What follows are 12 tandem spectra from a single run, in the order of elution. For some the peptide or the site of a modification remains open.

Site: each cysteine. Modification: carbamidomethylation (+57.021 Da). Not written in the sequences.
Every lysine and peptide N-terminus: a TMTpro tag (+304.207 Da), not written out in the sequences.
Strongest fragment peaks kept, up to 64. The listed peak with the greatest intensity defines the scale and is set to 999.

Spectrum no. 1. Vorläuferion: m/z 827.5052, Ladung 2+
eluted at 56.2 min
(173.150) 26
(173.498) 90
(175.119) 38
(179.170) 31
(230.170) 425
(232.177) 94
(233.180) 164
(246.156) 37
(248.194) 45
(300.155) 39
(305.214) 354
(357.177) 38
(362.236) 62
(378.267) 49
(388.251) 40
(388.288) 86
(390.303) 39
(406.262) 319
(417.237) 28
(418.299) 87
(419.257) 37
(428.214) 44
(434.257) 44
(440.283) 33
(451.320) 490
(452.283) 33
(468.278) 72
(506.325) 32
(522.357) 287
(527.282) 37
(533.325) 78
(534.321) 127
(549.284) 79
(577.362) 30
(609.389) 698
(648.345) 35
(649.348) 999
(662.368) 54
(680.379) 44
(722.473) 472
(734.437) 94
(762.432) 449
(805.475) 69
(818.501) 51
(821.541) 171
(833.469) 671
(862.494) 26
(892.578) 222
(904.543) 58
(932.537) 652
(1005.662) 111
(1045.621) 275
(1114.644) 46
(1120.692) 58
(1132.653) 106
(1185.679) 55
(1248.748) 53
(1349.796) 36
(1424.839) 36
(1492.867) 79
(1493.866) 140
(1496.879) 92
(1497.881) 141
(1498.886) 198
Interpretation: TQDIAVISAK - 0.99
Peak assignments:
m/z 300.16: int(DIA)
m/z 305.21: cleaved tag
m/z 357.18: int(QDI)
m/z 378.27: a1+
m/z 406.26: b1+
m/z 428.21: int(QDIA)
m/z 451.32: y1+
m/z 506.33: a2+
m/z 522.36: y2+
m/z 534.32: b2+
m/z 609.39: y3+
m/z 649.35: b3+
m/z 722.47: y4+
m/z 734.44: a4+
m/z 762.43: b4+
m/z 805.48: a5+
m/z 818.50: parent-H2O++
m/z 821.54: y5+
m/z 833.47: b5+
m/z 892.58: y6+
m/z 904.54: a6+
m/z 932.54: b6+
m/z 1005.66: y7+
m/z 1045.62: b7+
m/z 1114.64: b8-H2O+
m/z 1120.69: y8+
m/z 1132.65: b8+
m/z 1185.68: b9-H2O+
m/z 1248.75: y9+

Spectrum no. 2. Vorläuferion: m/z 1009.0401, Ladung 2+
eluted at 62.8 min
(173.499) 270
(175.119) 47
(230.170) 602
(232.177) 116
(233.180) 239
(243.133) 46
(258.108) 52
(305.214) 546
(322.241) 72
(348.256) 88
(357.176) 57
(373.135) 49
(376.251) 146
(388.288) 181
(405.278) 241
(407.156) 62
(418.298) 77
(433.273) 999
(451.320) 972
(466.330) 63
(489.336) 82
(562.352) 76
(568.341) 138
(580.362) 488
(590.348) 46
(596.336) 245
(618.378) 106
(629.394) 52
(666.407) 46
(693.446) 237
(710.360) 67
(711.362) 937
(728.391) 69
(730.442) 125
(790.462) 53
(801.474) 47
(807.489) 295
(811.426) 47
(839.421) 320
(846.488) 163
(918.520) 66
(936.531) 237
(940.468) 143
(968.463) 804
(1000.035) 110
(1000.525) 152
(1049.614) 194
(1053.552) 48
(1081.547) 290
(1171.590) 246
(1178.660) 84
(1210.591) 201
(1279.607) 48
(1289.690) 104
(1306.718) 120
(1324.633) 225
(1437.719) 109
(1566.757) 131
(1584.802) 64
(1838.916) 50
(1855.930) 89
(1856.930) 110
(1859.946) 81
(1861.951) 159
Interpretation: QYDQEIENLEK - 0.99
Peak assignments:
m/z 243.13: int(EI)
m/z 258.11: int(QE)
m/z 305.21: cleaved tag
m/z 357.18: int(IEN)
m/z 373.14: int(DQE)
m/z 405.28: a1+
m/z 407.16: int(YDQ)
m/z 433.27: b1+
m/z 451.32: y1+
m/z 562.35: y2-H2O+
m/z 568.34: a2+
m/z 580.36: y2+
m/z 596.34: b2+
m/z 693.45: y3+
m/z 711.36: b3+
m/z 790.46: y4-NH3+
m/z 807.49: y4+
m/z 811.43: a4+
m/z 839.42: b4+
m/z 918.52: y5-H2O+
m/z 936.53: y5+
m/z 940.47: a5+
m/z 968.46: b5+
m/z 1000.04: parent-H2O++
m/z 1000.53: parent-NH3++
m/z 1049.61: y6+
m/z 1053.55: a6+
m/z 1081.55: b6+
m/z 1178.66: y7+
m/z 1210.59: b7+
m/z 1289.69: y8-NH3+
m/z 1306.72: y8+
m/z 1324.63: b8+
m/z 1437.72: b9+
m/z 1566.76: b10+
m/z 1584.80: y10+

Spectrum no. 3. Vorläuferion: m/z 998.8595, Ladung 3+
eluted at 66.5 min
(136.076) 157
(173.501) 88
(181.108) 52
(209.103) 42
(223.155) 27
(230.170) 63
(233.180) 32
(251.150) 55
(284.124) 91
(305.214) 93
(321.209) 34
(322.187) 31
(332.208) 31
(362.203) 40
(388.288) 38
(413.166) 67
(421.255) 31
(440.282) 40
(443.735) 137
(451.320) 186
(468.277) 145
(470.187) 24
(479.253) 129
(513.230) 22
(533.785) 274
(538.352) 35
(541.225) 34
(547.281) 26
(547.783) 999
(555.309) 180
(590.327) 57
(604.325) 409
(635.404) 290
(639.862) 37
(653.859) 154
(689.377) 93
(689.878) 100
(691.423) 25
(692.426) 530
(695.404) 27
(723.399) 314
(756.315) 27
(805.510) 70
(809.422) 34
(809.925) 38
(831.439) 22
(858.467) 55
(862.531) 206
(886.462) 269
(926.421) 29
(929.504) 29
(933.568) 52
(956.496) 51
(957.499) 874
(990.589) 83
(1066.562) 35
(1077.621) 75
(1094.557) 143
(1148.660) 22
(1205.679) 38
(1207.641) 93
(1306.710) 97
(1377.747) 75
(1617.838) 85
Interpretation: YSPAYAHLVAPGEEGASGAGLGPSK - 0.90
Peak assignments:
m/z 136.08: Imm-Y
m/z 181.11: int(AH-CO)
m/z 209.10: int(AH)
m/z 223.16: int(HL-CO)
m/z 251.15: int(HL)
m/z 284.12: int(PGE)
m/z 305.21: cleaved tag
m/z 322.19: int(AHL)
m/z 413.17: int(PGEE)
m/z 421.26: int(AHLV)
m/z 440.28: a1+
m/z 451.32: y1+
m/z 468.28: b1+
m/z 470.19: int(PGEEG)
m/z 538.35: y2+
m/z 541.23: int(PGEEGA)
m/z 547.78: b7++
m/z 555.31: b2+
m/z 604.33: b8++
m/z 635.40: y3+
m/z 653.86: b9++
m/z 689.38: b10++
m/z 689.88: b10++ iso1
m/z 692.43: y4+
m/z 695.40: a4+
m/z 723.40: b4+
m/z 805.51: y5+
m/z 809.42: y15++
m/z 809.93: y15++ iso1
m/z 858.47: a5+
m/z 862.53: y6+
m/z 886.46: b5+
m/z 929.50: a6+
m/z 933.57: y7+
m/z 957.50: b6+
m/z 990.59: y8+
m/z 1066.56: a7+
m/z 1077.62: y9+
m/z 1094.56: b7+
m/z 1148.66: y10+
m/z 1205.68: y11+
m/z 1207.64: b8+
m/z 1306.71: b9+
m/z 1377.75: b10+
m/z 1617.84: y15+

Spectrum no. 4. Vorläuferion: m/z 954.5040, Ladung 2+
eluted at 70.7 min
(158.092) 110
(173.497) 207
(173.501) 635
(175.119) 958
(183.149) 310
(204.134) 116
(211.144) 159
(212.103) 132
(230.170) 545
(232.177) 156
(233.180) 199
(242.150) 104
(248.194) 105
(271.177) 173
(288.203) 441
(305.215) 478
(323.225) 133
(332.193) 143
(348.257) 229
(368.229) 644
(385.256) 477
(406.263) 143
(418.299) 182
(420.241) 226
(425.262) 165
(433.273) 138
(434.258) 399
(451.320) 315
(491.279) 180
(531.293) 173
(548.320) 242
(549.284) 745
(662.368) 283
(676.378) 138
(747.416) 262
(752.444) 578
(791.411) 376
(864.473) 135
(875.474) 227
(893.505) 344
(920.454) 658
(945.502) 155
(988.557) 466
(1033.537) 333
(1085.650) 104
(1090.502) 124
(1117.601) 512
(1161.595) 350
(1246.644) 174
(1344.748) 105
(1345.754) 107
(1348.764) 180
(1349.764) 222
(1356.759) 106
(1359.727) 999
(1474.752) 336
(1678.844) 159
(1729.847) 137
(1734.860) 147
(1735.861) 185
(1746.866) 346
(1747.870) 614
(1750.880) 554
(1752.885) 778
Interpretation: EDLEELQAQYPIR - 0.99
Peak assignments:
m/z 158.09: y1-NH3+
m/z 175.12: y1+
m/z 183.15: int(PI-CO)
m/z 211.14: int(PI)
m/z 242.15: int(LQ)
m/z 271.18: y2-NH3+
m/z 288.20: y2+
m/z 305.22: cleaved tag
m/z 368.23: y3-NH3+
m/z 385.26: y3+
m/z 406.26: a1+
m/z 434.26: b1+
m/z 531.29: y4-NH3+
m/z 548.32: y4+
m/z 549.28: b2+
m/z 662.37: b3+
m/z 676.38: y5+
m/z 747.42: y6+
m/z 791.41: b4+
m/z 875.47: y7+
m/z 920.45: b5+
m/z 945.50: parent-H2O++
m/z 988.56: y8+
m/z 1033.54: b6+
m/z 1117.60: y9+
m/z 1161.60: b7+
m/z 1246.64: y10+
m/z 1359.73: y11+
m/z 1474.75: y12+

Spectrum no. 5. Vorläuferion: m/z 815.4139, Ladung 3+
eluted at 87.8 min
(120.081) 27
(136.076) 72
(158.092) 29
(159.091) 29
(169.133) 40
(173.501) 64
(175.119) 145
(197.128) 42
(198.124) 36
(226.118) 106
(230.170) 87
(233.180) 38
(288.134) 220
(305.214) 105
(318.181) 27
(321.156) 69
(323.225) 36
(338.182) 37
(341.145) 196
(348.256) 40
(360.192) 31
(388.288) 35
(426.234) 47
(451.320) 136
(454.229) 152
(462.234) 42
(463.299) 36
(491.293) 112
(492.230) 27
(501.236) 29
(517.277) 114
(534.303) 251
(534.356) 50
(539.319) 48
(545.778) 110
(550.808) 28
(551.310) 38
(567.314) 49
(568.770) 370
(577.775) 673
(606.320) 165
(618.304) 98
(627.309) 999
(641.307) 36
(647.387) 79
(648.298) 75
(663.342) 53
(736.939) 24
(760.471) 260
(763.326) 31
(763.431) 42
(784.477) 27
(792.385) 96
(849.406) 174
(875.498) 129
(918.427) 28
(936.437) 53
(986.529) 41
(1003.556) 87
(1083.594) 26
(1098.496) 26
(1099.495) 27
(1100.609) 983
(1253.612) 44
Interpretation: WNGEGSM(ox)YVPQDLLPVYR - 0.99
Peak assignments:
m/z 136.08: Imm-Y
m/z 158.09: y1-NH3+
m/z 159.09: Imm-W
m/z 175.12: y1+
m/z 305.21: cleaved tag
m/z 321.16: y2-NH3+
m/z 338.18: y2+
m/z 341.15: int(PQD)
m/z 360.19: int(YVP)
m/z 454.23: int(PQDL)
m/z 463.30: a1+
m/z 491.29: b1+
m/z 517.28: y4-NH3+
m/z 534.30: y4+
m/z 550.81: y9++
m/z 567.31: int(PQDLL)
m/z 647.39: y5+
m/z 760.47: y6+
m/z 875.50: y7+
m/z 918.43: b6-NH3+
m/z 986.53: y8-NH3+
m/z 1003.56: y8+
m/z 1100.61: y9+

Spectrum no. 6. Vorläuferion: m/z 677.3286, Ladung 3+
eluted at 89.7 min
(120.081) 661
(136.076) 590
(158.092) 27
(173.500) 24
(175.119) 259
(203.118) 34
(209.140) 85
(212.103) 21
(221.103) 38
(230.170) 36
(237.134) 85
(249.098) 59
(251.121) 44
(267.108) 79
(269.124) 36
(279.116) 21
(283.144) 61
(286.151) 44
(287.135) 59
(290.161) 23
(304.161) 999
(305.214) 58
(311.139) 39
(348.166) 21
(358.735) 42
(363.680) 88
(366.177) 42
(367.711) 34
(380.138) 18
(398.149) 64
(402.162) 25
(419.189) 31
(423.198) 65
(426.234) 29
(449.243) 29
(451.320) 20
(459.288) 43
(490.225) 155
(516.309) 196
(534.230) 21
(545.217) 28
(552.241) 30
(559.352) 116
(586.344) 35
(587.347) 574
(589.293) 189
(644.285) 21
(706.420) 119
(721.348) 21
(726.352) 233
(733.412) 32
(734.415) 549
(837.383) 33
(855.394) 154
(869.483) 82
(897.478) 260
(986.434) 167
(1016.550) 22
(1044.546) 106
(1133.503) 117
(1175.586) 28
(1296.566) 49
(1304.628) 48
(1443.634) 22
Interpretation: PGGAFYFMEHVADER - 0.90
Peak assignments:
m/z 120.08: Imm-F
m/z 136.08: Imm-Y
m/z 158.09: y1-NH3+
m/z 175.12: y1+
m/z 209.14: int(HV-CO)
m/z 237.13: int(HV)
m/z 249.10: int(EH-H2O)
m/z 251.12: int(FM-CO)
m/z 267.11: int(EH)
m/z 279.12: int(FM)
m/z 283.14: int(FY-CO)
m/z 286.15: y2-H2O+
m/z 287.14: y2-NH3+
m/z 304.16: y2+
m/z 305.21: cleaved tag
m/z 311.14: int(FY)
m/z 348.17: int(EHV-H2O)
m/z 363.68: y6++
m/z 366.18: int(EHV)
m/z 380.14: int(MEH-H2O)
m/z 398.15: int(MEH)
m/z 402.16: y3-NH3+
m/z 419.19: y3+
m/z 423.20: int(HVAD)
m/z 459.29: b2+
m/z 490.23: y4+
m/z 516.31: b3+
m/z 545.22: int(FMEH)
m/z 559.35: a4+
m/z 587.35: b4+
m/z 589.29: y5+
m/z 706.42: a5+
m/z 721.35: b10++
m/z 726.35: y6+
m/z 734.42: b5+
m/z 837.38: y7-H2O+
m/z 855.39: y7+
m/z 869.48: a6+
m/z 897.48: b6+
m/z 986.43: y8+
m/z 1016.55: a7+
m/z 1044.55: b7+
m/z 1133.50: y9+
m/z 1175.59: b8+
m/z 1296.57: y10+
m/z 1304.63: b9+
m/z 1443.63: y11+

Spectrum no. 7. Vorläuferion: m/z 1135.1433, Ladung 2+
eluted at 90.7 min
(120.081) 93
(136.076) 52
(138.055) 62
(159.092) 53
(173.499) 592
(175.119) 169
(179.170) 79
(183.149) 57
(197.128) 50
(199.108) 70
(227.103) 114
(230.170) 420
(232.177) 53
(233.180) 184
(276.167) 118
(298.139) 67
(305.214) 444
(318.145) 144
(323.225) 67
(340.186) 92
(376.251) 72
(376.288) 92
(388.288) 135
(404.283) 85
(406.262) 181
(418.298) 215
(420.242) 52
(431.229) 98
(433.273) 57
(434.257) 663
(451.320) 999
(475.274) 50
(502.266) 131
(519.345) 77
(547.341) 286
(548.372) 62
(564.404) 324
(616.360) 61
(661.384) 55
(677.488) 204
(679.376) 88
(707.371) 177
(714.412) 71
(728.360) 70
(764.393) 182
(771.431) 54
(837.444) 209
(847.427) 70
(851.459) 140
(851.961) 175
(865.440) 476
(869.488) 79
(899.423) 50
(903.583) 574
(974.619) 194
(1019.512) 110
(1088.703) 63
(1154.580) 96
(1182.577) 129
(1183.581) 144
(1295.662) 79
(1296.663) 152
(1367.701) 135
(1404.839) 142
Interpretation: ELCGTPGYLAPEILK - 0.99
Peak assignments:
m/z 136.08: Imm-Y
m/z 199.11: int(TP)
m/z 227.10: int(PE)
m/z 298.14: int(APE)
m/z 305.21: cleaved tag
m/z 318.15: int(PGY)
m/z 340.19: int(PEI)
m/z 406.26: a1+
m/z 431.23: int(PGYL)
m/z 434.26: b1+
m/z 451.32: y1+
m/z 502.27: int(PGYLA)
m/z 519.35: a2+
m/z 547.34: b2+
m/z 564.40: y2+
m/z 677.49: y3+
m/z 679.38: a3+
m/z 707.37: b3+
m/z 764.39: b4+
m/z 837.44: a5+
m/z 847.43: b5-H2O+
m/z 865.44: b5+
m/z 903.58: y5+
m/z 974.62: y6+
m/z 1019.51: b7+
m/z 1154.58: a8+
m/z 1182.58: b8+
m/z 1183.58: b8+ iso1
m/z 1295.66: b9+
m/z 1404.84: y10+

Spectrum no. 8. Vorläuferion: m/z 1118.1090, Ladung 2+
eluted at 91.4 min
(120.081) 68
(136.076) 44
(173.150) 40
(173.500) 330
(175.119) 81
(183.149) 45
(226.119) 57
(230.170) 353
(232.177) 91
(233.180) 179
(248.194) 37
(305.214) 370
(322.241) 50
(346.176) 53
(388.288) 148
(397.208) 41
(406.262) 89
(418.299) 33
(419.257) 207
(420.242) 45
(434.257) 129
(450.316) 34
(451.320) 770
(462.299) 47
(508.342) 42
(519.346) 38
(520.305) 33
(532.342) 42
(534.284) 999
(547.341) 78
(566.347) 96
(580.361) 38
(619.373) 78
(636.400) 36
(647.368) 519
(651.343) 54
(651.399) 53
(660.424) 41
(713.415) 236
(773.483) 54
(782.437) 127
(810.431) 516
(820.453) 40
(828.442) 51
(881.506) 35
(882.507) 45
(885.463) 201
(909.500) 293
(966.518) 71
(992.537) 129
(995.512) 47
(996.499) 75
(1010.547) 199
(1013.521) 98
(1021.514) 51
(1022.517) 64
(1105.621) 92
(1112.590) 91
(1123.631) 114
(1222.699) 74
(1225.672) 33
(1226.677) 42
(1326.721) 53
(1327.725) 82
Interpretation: NDIYVTLVQGDFDK - 0.99
Peak assignments:
m/z 120.08: Imm-F
m/z 136.08: Imm-Y
m/z 305.21: cleaved tag
m/z 419.26: b1+
m/z 451.32: y1+
m/z 534.28: b2+
m/z 566.35: y2+
m/z 619.37: a3+
m/z 647.37: b3+
m/z 713.42: y3+
m/z 782.44: a4+
m/z 810.43: b4+
m/z 828.44: y4+
m/z 881.51: a5+
m/z 885.46: y5+
m/z 909.50: b5+
m/z 992.54: b6-H2O+
m/z 995.51: y6-H2O+
m/z 996.50: y6-NH3+
m/z 1010.55: b6+
m/z 1013.52: y6+
m/z 1105.62: b7-H2O+
m/z 1112.59: y7+
m/z 1123.63: b7+
m/z 1222.70: b8+
m/z 1225.67: y8+
m/z 1226.68: y8+ iso1
m/z 1326.72: y9+
m/z 1327.73: y9+ iso1

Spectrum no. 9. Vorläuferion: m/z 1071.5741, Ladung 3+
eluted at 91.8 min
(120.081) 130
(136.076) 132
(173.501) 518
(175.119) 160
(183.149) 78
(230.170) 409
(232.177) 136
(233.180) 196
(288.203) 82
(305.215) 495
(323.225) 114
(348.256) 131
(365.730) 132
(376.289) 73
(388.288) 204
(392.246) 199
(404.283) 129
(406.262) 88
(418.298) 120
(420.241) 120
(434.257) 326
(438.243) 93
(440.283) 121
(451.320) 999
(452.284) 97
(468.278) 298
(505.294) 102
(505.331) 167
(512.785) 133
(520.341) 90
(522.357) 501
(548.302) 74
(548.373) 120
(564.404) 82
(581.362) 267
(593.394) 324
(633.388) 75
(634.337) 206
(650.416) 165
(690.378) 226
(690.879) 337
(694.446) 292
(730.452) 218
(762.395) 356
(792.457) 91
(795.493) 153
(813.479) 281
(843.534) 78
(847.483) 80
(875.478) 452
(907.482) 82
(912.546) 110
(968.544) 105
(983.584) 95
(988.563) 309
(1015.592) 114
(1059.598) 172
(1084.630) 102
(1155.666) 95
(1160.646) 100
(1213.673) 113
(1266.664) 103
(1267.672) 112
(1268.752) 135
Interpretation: YILTGDGAGNLFVIDENTGDIHAAK - 0.90
Peak assignments:
m/z 120.08: Imm-F
m/z 136.08: Imm-Y
m/z 305.22: cleaved tag
m/z 365.73: y4++
m/z 440.28: a1+
m/z 451.32: y1+
m/z 468.28: b1+
m/z 505.33: y2-NH3+
m/z 522.36: y2+
m/z 581.36: b2+
m/z 593.39: y3+
m/z 694.45: b3+
m/z 730.45: y4+
m/z 795.49: b4+
m/z 843.53: y5+
m/z 1015.59: y7+
m/z 1266.66: b10+
m/z 1267.67: b10+ iso1
Likely interfering peptide: EAEQILATAVYQAK, 2+, precursor 1072.11. Ions: b2+ 505.29, b3+ 634.34, y3+ 650.42, b4+ 762.40, y4+ 813.48, b5+ 875.48, y5+ 912.55, y6+ 983.58, b6+ 988.56, b7+ 1059.60, y7+ 1084.63, y8+ 1155.67, b8+ 1160.65, y9+ 1268.75

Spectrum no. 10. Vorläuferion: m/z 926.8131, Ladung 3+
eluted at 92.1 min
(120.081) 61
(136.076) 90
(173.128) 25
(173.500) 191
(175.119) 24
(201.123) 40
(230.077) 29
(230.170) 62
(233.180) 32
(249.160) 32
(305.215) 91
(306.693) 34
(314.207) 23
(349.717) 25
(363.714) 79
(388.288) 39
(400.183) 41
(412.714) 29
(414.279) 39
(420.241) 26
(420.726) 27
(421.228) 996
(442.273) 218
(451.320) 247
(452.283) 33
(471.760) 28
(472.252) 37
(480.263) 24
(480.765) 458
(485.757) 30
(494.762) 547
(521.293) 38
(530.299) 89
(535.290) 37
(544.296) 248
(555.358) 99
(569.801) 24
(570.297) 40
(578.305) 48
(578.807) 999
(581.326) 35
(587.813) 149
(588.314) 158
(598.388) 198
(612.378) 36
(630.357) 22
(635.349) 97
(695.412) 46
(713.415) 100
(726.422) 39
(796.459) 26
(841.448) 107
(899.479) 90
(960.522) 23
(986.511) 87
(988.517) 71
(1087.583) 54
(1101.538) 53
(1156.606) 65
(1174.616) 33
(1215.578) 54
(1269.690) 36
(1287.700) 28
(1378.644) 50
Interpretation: HLGNDFVSIIYNDSGEDFK - 0.99
Peak assignments:
m/z 120.08: Imm-F
m/z 136.08: Imm-Y
m/z 173.13: int(SI-CO)
m/z 201.12: int(SI)
m/z 230.08: int(ND)
m/z 305.22: cleaved tag
m/z 306.69: b3++
m/z 314.21: int(SII)
m/z 363.71: b4++
m/z 400.18: int(LGND)
m/z 412.71: b5-NH3++
m/z 414.28: a1+
m/z 421.23: b5++
m/z 442.27: b1+
m/z 451.32: y1+
m/z 485.76: b6-H2O++
m/z 494.76: b6++
m/z 535.29: b7-H2O++
m/z 544.30: b7++
m/z 555.36: b2+
m/z 578.81: b8-H2O++
m/z 587.81: b8++
m/z 588.31: b8++ iso1
m/z 598.39: y2+
m/z 612.38: b3+
m/z 635.35: b9-H2O++
m/z 713.42: y3+
m/z 726.42: b4+
m/z 841.45: b5+
m/z 899.48: y5+
m/z 960.52: a6+
m/z 986.51: y6+
m/z 988.52: b6+
m/z 1087.58: b7+
m/z 1101.54: y7+
m/z 1156.61: b8-H2O+
m/z 1174.62: b8+
m/z 1215.58: y8+
m/z 1269.69: b9-H2O+
m/z 1287.70: b9+
m/z 1378.64: y9+

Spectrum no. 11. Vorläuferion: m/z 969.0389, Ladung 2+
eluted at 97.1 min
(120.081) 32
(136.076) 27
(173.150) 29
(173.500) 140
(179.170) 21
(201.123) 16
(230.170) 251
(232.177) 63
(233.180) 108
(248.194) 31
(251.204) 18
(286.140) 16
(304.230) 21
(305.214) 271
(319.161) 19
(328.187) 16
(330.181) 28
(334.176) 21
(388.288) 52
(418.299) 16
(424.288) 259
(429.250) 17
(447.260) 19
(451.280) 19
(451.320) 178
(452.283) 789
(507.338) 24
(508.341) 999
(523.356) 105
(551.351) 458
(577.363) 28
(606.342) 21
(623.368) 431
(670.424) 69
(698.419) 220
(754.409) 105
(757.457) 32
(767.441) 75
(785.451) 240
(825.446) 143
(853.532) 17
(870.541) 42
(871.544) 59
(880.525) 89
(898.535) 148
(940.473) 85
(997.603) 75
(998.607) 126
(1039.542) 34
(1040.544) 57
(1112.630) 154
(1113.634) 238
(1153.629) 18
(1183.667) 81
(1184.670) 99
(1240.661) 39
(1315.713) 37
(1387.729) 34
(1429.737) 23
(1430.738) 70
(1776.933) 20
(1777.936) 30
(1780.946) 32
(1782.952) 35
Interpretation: TLEHLQSGQMGK - 0.75; else none of these - 0.25
Peak assignments:
m/z 305.21: cleaved tag
m/z 451.32: y1+
m/z 508.34: y2+
m/z 757.46: a4+
m/z 767.44: y4+
m/z 785.45: b4+
m/z 870.54: a5+
m/z 880.53: b5-H2O+
m/z 898.54: b5+
m/z 1039.54: y7+
m/z 1113.63: b7+
m/z 1153.63: b8-NH3+
m/z 1429.74: b10+

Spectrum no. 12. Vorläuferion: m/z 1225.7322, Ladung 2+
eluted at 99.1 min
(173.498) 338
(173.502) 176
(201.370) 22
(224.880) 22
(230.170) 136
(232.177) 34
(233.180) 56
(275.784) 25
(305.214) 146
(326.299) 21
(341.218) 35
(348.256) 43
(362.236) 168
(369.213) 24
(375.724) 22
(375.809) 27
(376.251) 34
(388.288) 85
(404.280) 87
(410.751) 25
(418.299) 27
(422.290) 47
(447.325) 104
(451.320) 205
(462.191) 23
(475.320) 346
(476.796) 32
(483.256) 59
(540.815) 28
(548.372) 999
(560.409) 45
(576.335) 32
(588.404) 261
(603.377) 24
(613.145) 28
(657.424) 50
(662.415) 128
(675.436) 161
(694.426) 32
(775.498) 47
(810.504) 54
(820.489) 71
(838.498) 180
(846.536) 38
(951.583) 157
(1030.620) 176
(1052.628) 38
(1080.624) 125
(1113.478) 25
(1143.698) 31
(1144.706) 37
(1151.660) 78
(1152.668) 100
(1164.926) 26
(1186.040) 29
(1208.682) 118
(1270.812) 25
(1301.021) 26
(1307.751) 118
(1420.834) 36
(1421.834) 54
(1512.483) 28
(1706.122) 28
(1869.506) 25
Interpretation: GLISYLEAGVLPSALNPK - 0.99
Peak assignments:
m/z 305.21: cleaved tag
m/z 341.22: int(AGVL)
m/z 362.24: b1+
m/z 369.21: int(LPSA)
m/z 447.33: a2+
m/z 451.32: y1+
m/z 475.32: b2+
m/z 483.26: int(PSALN)
m/z 548.37: y2+
m/z 560.41: a3+
m/z 588.40: b3+
m/z 657.42: b4-H2O+
m/z 662.42: y3+
m/z 675.44: b4+
m/z 775.50: y4+
m/z 810.50: a5+
m/z 820.49: b5-H2O+
m/z 838.50: b5+
m/z 846.54: y5+
m/z 951.58: b6+
m/z 1030.62: y7+
m/z 1052.63: a7+
m/z 1080.62: b7+
m/z 1143.70: y8+
m/z 1144.71: y8+ iso1
m/z 1151.66: b8+
m/z 1152.67: b8+ iso1
m/z 1208.68: b9+
m/z 1307.75: b10+
m/z 1420.83: b11+
m/z 1421.83: b11+ iso1

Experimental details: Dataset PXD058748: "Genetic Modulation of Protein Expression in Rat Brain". Taxon: Rattus norvegicus. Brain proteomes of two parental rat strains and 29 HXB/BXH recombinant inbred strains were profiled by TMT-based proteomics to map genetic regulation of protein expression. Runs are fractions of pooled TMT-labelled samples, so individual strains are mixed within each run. Sample details: material: whole brain. Proteins were proteolysed with trypsin. Measured on Orbitrap Fusion (HCD).